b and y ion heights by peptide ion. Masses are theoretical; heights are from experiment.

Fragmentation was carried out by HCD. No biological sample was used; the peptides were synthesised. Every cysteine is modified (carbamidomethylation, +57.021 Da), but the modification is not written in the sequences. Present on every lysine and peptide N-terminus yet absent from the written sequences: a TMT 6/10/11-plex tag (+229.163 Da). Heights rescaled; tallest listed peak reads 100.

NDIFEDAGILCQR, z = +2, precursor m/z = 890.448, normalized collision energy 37
[175.119, 23] <y1>
[303.178, 8] <y2>
[344.213, 18] <b1>
[459.240, 100] <b2>
[463.208, 7] <y3>
[572.324, 30] <b3>
[576.292, 8] <y4>
[689.376, 2] <y5>
[719.393, 16] <b4>
[746.398, 10] <y6>
[817.435, 93] <y7>
[848.435, 12] <b5>
[932.462, 17] <y8>
[963.462, 40] <b6>
[1034.499, 9] <b7>
[1061.504, 10] <y9>
[1091.521, 37] <b8>
[1204.605, 14] <b9>
[1208.573, 20] <y10>
[1317.689, 5] <b10>
[1321.657, 23] <y11>
[1436.684, 7] <y12>
[1477.719, 1] <b11>
[1605.778, 4] <b12>

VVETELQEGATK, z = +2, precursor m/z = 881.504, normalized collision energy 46
[329.239, 100] <b1>
[376.276, 26] <y1>
[428.307, 43] <b2>
[477.323, 18] <y2>
[548.361, 6] <y3>
[557.350, 47] <b3>
[605.382, 16] <y4>
[658.397, 23] <b4>
[734.425, 7] <y5>
[787.440, 33] <b5>
[862.483, 4] <y6>
[900.524, 7] <b6>
[975.567, 2] <y7>
[1028.583, 3] <b7>
[1104.610, 1] <y8>

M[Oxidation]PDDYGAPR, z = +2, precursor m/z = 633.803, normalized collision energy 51
[175.119, 39] <y1>
[272.172, 36] <y2>
[343.209, 8] <y3>
[377.206, 7] <b1>
[400.230, 13] <y4>
[563.294, 100] <y5>
[678.321, 25] <y6>
[704.312, 4] <b4>
[793.348, 3] <y7>
[890.400, 9] <y8>

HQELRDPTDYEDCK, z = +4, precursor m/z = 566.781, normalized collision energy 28
[268.657, 10] <y2²⁺>
[312.669, 2] <b3²⁺>
[326.170, 9] <y3²⁺>
[367.229, 3] <b1>
[376.276, 31] <y1>
[390.692, 1] <y4²⁺>
[402.886, 1] <b8³⁺>
[441.228, 20] <b9³⁺>
[447.261, 1] <b5²⁺>
[472.223, 1] <y5²⁺>
[495.583, 4] <b10³⁺>
[504.775, 5] <b6²⁺>
[536.306, 26] <y2>
[538.597, 7] <b11³⁺>
[576.939, 8] <b12³⁺>
[603.825, 8] <b8²⁺>
[624.330, 1] <b3>
[651.333, 35] <y3>
[661.339, 100] <b9²⁺>
[742.870, 50] <b10²⁺>
[780.376, 5] <y4>
[807.391, 20] <b11²⁺>
[864.905, 13] <b12²⁺>